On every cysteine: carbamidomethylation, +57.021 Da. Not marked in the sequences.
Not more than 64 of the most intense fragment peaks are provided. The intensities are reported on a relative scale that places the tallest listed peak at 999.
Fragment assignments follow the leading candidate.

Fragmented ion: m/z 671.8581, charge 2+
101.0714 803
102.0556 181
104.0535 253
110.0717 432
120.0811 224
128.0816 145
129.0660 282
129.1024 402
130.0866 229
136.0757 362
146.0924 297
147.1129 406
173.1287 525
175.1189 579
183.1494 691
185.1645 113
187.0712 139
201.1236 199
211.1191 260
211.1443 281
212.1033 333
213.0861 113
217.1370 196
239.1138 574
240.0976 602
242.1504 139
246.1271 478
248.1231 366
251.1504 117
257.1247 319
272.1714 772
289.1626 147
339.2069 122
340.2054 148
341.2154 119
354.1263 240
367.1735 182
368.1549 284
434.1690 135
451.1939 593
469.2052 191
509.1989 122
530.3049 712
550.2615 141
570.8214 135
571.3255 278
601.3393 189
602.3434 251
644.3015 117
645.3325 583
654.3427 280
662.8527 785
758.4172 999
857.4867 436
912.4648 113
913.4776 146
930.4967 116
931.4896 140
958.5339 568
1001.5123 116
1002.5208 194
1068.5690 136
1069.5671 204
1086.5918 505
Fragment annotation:
175.1189 y1
289.1626 y2
530.3049 y4
645.3325 y5
758.4172 y6
857.4867 y7
958.5339 y8
1086.5918 y9
257.1247 b2
1069.5671 y9-NH3
239.1138 b2-H2O
240.0976 b2-NH3
367.1735 b3-H2O
368.1549 b3-NH3
469.2052 b4-NH3
101.0714 a1
662.8527 p-H2O^2
173.1287 TV-CO internal
201.1236 TV internal
242.1504 QL internal
Best hit: QQQTVIDQLNR
P(correct): 99%
Next best: none in contention
Mods: none
Chemical formula: C55H95N19O20
Mass error: +1.2 ppm
Precursor neutral mass: 1341.702 Da

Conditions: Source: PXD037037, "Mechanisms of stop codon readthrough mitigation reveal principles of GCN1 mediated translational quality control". Species listed for the study: Caenorhabditis elegans and Homo sapiens. Proteolytic enzyme: trypsin. The instrument in this experiment was Q Exactive HF; ions were fragmented by HCD.